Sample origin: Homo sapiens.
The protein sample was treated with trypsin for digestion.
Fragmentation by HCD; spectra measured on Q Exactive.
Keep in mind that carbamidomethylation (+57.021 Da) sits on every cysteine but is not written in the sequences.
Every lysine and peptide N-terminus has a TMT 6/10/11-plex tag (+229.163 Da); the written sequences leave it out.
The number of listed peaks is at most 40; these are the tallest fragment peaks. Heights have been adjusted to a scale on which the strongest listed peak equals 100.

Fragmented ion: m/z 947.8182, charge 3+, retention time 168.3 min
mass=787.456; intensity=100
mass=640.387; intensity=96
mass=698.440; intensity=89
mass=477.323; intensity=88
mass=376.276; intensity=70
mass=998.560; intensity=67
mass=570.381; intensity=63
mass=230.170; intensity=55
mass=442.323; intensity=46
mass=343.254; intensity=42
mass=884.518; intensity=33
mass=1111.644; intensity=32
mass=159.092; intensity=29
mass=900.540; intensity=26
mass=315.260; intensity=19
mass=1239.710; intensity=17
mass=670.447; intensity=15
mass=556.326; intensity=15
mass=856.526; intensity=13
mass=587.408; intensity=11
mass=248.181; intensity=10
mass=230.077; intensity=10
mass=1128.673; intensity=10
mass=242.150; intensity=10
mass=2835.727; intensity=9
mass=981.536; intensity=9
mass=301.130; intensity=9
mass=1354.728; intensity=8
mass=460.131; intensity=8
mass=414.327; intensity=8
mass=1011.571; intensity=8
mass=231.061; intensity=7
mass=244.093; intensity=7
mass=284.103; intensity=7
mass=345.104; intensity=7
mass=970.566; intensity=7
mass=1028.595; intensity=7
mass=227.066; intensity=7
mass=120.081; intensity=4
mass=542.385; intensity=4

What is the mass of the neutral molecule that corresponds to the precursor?
The m/z less the proton mass (1.00728), all multiplied by 3, is 2840.433 Da.

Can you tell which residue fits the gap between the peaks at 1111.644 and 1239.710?
A residue mass of 128.059, that of glutamine (Q), matches the observed gap of 128.066.

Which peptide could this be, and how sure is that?
IVQQWNLQDNDDDQLFYTK
Posterior probability: 99%

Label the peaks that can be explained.
F immonium 120.081
W immonium 159.092
internal DN 230.077
tag ion 230.170
internal DD 231.061
internal LQ 242.150
internal QD 244.093
internal WN 301.130
a1 315.260
b1 343.254
internal DND 345.104
y1 376.276
a2 414.327
b2 442.323
internal DNDD 460.131
y2 477.323
a3 542.385
b3 570.381
y3 640.387
a4 670.447
b4 698.440
y4 787.456
a5 856.526
b5 884.518
y5 900.540
a6 970.566
b6-NH3 981.536
b6 998.560
y6-NH3 1011.571
y6 1028.595
b7 1111.644
b8 1239.710
b9 1354.728